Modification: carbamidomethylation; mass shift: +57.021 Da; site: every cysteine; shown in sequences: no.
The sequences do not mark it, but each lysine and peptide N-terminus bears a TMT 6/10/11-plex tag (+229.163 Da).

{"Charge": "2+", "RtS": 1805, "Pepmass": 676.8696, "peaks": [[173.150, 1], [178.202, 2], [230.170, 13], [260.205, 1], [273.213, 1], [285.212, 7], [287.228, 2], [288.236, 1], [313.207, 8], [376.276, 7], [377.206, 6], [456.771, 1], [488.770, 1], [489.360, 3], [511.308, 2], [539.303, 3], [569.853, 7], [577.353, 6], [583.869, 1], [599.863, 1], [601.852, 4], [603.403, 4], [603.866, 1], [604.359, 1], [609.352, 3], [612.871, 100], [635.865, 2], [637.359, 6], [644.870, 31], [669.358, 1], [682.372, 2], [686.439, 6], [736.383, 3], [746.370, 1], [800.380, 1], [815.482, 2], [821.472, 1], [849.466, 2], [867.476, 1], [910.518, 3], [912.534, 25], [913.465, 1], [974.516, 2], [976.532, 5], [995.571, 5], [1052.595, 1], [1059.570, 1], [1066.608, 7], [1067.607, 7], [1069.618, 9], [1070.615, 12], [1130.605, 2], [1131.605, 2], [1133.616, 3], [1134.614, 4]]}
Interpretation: M[Oxidation]PEM[Oxidation]NIK (prob. 90%)
Modifications: oxidation on M1 and oxidation on M4 | Monoisotopic mass: 1351.7245 Da | Matched intensity: 33% | Cleavages seen: 4 of 6 | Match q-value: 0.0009 | Source protein: AHNAK nucleoprotein (Ahnak, E9Q616) | Taxon: Mus musculus
Peak assignments: 644.87 -> precursor-CH4SO 2+ | 912.53 -> y(6)-CH4SO | 230.17 -> cleaved tag | 376.28 -> y(1) | 377.21 -> b(1) | 686.44 -> y(4)-CH4SO | 976.53 -> y(6) | 603.40 -> y(3) | 539.30 -> b(3)-CH4SO | 489.36 -> y(2) | 815.48 -> y(5)-CH4SO | 800.38 -> b(5)-CH4SO | 913.47 -> b(6)-CH4SO | 488.77 -> y(6) 2+ | 456.77 -> y(6)-CH4SO 2+

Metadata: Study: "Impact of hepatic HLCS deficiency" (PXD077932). The sample is from Mus musculus. Experimental condition: run type: fraction series; material: liver; genotype: Hlcs floxed; time: 24 h fasted; tmt mix: eGFP-injected control and iCre-injected Hlcs liver knockout; fraction: 14. Enzyme: trypsin. Mass spectrometer: Orbitrap Fusion Lumos. Fragmentation method: HCD.